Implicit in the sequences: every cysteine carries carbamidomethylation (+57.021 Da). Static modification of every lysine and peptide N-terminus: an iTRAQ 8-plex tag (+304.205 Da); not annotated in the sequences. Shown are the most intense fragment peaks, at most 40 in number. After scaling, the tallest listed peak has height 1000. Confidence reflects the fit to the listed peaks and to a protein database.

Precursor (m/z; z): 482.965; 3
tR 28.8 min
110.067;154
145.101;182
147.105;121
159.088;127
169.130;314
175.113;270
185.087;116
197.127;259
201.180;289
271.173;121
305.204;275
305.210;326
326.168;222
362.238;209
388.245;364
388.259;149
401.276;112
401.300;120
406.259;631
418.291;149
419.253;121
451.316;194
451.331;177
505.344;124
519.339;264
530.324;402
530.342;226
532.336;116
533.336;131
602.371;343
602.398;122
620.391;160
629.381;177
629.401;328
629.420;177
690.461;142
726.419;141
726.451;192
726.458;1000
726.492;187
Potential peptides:
* TLTTPVELIR	99%
Modifications: only the fixed ones; Formula: C58[13C]7H115N16[15N]O19; Share of listed intensity explained: 32%; Cleavages seen: 6 of 9; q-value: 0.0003
Interpreted peaks: 271.173 [y2-NH3], 305.210 [tag ion], 326.168 [int. PVE], 406.259 [b1], 519.339 [b2], 530.324 [y4], 602.371 [b3-H2O], 620.391 [b3], 629.401 [y5], 726.451 [y6]

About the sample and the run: Organism of origin: Arachis hypogaea. Recorded for this sample: run type: fraction series; material: shell; extract: high-pH reversed-phase peptide fraction; itraq channels: mixed treatment conditions. Enzymatic digestion was performed using trypsin. Spectrometer: TripleTOF 5600.